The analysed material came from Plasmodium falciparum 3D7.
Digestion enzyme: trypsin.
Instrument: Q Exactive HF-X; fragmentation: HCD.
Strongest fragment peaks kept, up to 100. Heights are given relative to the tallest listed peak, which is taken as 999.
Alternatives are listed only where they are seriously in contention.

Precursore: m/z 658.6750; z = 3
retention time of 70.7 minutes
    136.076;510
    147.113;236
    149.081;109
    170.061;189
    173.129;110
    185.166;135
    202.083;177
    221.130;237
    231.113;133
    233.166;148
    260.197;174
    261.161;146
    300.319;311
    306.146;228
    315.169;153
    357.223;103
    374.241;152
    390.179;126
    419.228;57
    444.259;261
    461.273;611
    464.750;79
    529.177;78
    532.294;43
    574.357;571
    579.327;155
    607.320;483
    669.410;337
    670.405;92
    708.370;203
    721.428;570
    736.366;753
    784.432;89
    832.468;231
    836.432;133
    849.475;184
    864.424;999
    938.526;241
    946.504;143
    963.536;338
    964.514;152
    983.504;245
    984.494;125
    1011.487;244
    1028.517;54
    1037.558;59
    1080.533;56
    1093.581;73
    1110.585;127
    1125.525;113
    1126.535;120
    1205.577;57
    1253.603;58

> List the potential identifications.
#1 SRLSYEQFNQFLSNIK (confidence 0.99)

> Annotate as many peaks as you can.
136.076: immonium Y | 147.113: y1 | 202.083: SN internal | 233.166: FL-CO internal | 260.197: y2 | 261.161: FL internal | 315.169: LSN internal | 357.223: b3 | 374.241: y3 | 390.179: QFN internal | 444.259: b4 | 461.273: y4 | 574.357: y5 | 579.327: a5 | 607.320: b5 | 708.370: a6 | 721.428: y6 | 736.366: b6 | 832.468: y7-NH3 | 836.432: a7 | 849.475: y7 | 864.424: b7 | 946.504: y8-NH3 | 963.536: y8 | 983.504: a8 | 1011.487: b8 | 1093.581: y9-NH3 | 1110.585: y9 | 1125.525: b9 | 1126.535: b9 M+1 | 1253.603: b10

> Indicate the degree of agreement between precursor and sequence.
The expected m/z is 658.6742, making the error +1.3 ppm.

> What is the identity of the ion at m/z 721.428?
m/z 721.428 is identified as y6, representing the last 6 residues (FLSNIK), charge 1+.